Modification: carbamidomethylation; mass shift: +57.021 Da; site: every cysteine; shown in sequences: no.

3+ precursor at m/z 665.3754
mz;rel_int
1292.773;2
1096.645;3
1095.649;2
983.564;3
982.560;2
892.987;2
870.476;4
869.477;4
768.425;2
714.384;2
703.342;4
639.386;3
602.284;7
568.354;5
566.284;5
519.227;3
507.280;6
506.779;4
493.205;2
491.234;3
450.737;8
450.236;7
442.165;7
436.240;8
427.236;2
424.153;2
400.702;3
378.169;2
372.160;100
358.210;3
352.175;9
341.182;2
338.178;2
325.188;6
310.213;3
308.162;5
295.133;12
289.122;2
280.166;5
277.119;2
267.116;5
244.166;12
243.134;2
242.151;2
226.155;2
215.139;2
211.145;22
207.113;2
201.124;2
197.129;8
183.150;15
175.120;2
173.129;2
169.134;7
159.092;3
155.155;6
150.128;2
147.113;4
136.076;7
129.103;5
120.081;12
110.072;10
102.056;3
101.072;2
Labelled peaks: y1 = 147.113 | y2 = 244.166 | y3 = 358.210 | y6 = 639.386 | y7 = 768.425 | y8 = 869.477 | y9 = 982.560 | y10 = 1095.649 | b2 = 197.129 | b8^2+ = 450.236 | b9^2+ = 506.779 | y1-H2O = 129.103 | y2-H2O = 226.155 | y3-NH3 = 341.182 | a2 = 169.134 | imm. E = 102.056 | imm. H = 110.072 | b8^2+ iso1 = 450.737 | y8 iso1 = 870.476
Sequence: [Delta:H(2)C(2)]-VAPEEHPILLTEAPLNPK, 90%
Mass error: +8.0 ppm
Intensity explained: 23%
Neutral mass: 1993.104 Da

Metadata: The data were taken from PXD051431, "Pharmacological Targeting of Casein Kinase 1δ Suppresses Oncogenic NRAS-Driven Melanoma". Sample: Homo sapiens. Recorded for this sample: strain: SK-MEL-103; material: cells; treatment: bait: FLAG-S-NRAS Q61R; extract: tandem affinity purification (anti-FLAG then S-protein). The digestion used trypsin. For these measurements the instrument was Q Exactive and fragmentation was done by HCD.